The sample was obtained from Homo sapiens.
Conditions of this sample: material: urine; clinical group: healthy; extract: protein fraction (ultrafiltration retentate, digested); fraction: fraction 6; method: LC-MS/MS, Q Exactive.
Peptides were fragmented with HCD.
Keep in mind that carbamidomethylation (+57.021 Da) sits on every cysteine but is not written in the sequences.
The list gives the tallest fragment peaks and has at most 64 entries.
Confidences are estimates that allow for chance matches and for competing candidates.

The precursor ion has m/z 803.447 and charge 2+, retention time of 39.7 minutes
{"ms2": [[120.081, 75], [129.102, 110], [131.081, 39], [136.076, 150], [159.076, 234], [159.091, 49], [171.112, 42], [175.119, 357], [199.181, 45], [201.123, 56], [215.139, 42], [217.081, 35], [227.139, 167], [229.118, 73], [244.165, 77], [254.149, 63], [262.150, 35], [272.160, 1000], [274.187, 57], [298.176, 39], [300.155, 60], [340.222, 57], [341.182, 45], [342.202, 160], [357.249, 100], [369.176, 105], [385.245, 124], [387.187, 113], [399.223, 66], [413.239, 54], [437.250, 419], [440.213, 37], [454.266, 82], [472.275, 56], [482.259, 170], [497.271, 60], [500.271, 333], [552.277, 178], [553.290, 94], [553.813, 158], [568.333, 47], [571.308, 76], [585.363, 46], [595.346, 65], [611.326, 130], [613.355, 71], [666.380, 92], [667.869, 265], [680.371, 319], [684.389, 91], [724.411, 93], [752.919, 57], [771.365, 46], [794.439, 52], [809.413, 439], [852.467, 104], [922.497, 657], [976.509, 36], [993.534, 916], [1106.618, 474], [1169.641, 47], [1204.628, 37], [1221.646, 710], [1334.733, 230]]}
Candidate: TGLLDLALEKDYVR (prob. 99%)
Modified residues: none; Formula: C72H120N18O23; Monoisotopic mass: 1604.8774 Da; Protein match: Pancreatic alpha-amylase (AMY2A, P04746); Protein positions: 178-191; Species: Homo sapiens; Neutral mass: 1604.879 Da; Residues whose order the peaks leave open: none
Peaks accounted for:
m/z 131.081: a2
m/z 136.076: imm(Y)
m/z 159.076: b2
m/z 171.112: int GL
m/z 175.119: y1
m/z 201.123: int LD-CO
m/z 229.118: int LD
m/z 244.165: a3
m/z 254.149: b3-H2O
m/z 272.160: b3
m/z 274.187: y2
m/z 300.155: int DLA
m/z 342.202: int LLD
m/z 357.249: a4
m/z 385.245: b4
m/z 399.223: int GLLD
m/z 413.239: int LDLA
m/z 437.250: y3
m/z 472.275: a5
m/z 482.259: b5-H2O
m/z 497.271: y8++
m/z 500.271: b5
m/z 552.277: y4
m/z 553.813: y9++
m/z 585.363: a6
m/z 595.346: b6-H2O
m/z 611.326: y10++
m/z 613.355: b6
m/z 666.380: b7-H2O
m/z 667.869: y11++
m/z 680.371: y5
m/z 684.389: b7
m/z 724.411: y12++
m/z 752.919: y13++
m/z 794.439: precursor-H2O++
m/z 809.413: y6
m/z 922.497: y7
m/z 976.509: y8-NH3
m/z 993.534: y8
m/z 1106.618: y9
m/z 1169.641: b11
m/z 1204.628: y10-NH3
m/z 1221.646: y10
m/z 1334.733: y11